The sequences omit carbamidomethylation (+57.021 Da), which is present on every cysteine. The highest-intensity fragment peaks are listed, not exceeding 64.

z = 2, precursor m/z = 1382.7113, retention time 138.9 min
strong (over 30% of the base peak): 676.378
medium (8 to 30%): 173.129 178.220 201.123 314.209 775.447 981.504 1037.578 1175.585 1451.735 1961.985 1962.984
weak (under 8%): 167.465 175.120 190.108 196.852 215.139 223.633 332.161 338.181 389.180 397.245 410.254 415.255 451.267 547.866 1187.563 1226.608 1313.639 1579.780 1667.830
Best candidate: TVLTPFSGPPTSQADLDYVVPQIYR - 0.90
Formula: C127H194N30O39; Error: -1.4 ppm; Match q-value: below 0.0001; Taxon: Homo sapiens; Order not fixed by the main ion series: T1-V2, P5-G8, P9-D17, Y18-V19, P21-Q22
Assignments: 676.378 -> y5 | 981.504 -> y17++ | 775.447 -> y6 | 1037.578 -> y8 | 1175.585 -> y21++ | 1962.984 -> y17 isotope | 201.123 -> b2 | 173.129 -> a2 | 1961.985 -> y17 | 314.209 -> b3 | 332.161 -> int(PFS) | 389.180 -> int(PFSG) | 415.255 -> b4 | 215.139 -> int(LT) | 397.245 -> b4-H2O | 338.181 -> y2 | 451.267 -> y3 | 175.120 -> y1

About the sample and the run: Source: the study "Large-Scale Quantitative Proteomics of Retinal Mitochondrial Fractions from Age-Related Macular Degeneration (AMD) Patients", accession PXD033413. Sampled organism(s): Homo sapiens. Sample conditions: material: retinal pigment epithelium, organelle-enriched fraction; clinical group: early AMD (Minnesota Grading System stage 2). Cleavage enzyme: trypsin. What were the spectra measured on? Orbitrap Fusion Lumos.